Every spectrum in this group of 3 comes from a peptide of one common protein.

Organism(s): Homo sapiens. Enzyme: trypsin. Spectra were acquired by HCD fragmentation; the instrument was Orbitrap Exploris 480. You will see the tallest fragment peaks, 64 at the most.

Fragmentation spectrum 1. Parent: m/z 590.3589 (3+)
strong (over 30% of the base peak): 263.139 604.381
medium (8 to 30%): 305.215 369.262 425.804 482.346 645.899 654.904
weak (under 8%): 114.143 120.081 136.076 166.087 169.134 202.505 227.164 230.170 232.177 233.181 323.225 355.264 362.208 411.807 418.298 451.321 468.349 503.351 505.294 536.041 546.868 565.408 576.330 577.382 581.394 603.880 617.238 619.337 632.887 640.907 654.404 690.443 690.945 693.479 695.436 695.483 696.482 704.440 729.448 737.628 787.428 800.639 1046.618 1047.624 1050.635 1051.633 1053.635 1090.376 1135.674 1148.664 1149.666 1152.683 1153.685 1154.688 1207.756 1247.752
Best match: (tmtpro)-K(tmtpro)IIEDTVVPF
P(correct): 0.99
Labelled peaks: 166.087 [y1] | 263.139 [y2] | 362.208 [y3] | 369.262 [b1++] | 425.804 [b2++] | 482.346 [b3++] | 546.868 [b4++] | 1207.756 [b5] | 604.381 [b5++] | 654.904 [b6++] | 704.440 [b7++] | 645.899 [b6-H2O++] | 695.436 [b7-H2O++] | 120.081 [imm. F] | 305.215 [whole tag]

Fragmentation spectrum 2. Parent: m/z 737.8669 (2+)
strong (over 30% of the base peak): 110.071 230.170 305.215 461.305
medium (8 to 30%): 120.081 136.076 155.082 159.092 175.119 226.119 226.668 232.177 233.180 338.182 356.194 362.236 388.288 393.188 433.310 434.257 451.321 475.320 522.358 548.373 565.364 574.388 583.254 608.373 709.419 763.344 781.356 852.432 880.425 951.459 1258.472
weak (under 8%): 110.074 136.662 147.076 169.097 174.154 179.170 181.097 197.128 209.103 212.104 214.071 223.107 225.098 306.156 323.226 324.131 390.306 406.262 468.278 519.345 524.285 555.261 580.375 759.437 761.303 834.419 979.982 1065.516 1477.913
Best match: (tmtpro)-EC(mmts)PTVAPAHSL
P(correct): 0.99
Labelled peaks: 356.194 [y3] | 524.285 [y5] | 434.257 [b1] | 583.254 [b2] | 781.356 [b4] | 880.425 [b5] | 951.459 [b6] | 338.182 [y3-H2O] | 763.344 [b4-H2O] | 406.262 [a1] | 555.261 [a2] | 852.432 [a5] | 306.156 [internal-PAH] | 393.188 [internal-PAHS] | 110.071 [imm. H] | 305.215 [whole tag]

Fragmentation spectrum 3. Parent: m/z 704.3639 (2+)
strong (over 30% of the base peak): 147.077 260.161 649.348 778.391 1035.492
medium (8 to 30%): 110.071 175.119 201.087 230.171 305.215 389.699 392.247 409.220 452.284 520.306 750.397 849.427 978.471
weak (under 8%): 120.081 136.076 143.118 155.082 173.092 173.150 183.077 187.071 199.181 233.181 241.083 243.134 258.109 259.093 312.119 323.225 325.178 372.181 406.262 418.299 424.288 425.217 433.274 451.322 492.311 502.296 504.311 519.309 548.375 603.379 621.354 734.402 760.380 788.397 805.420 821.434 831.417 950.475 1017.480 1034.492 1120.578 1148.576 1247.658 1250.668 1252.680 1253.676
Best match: (tmtpro)-SQEEAEGILQ
P(correct): 0.99
Labelled peaks: 147.077 [y1] | 260.161 [y2] | 392.247 [b1] | 520.306 [b2] | 649.348 [b3] | 778.391 [b4] | 849.427 [b5] | 978.471 [b6] | 1035.492 [b7] | 1148.576 [b8] | 243.134 [y2-NH3] | 502.296 [b2-H2O] | 760.380 [b4-H2O] | 831.417 [b5-H2O] | 1017.480 [b7-H2O] | 492.311 [a2] | 621.354 [a3] | 750.397 [a4] | 821.434 [a5] | 950.475 [a6] | 1120.578 [a8] | 173.092 [internal-EA-CO] | 183.077 [internal-EA-H2O] | 187.071 [internal-EG] | 201.087 [internal-EA] | 241.083 [internal-EE-H2O] | 258.109 [internal-QE] | 259.093 [internal-EE] | 305.215 [whole tag]

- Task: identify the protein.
  LIM and calponin homology domains-containing protein 1 (LIMCH1, Q9UPQ0).

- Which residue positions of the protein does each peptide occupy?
  SQEEAEGILQ (435-444), ECPTVAPAHSL (576-586), KIIEDTVVPF (823-832).

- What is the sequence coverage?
  Together they cover 31 out of 1083 residues (3%).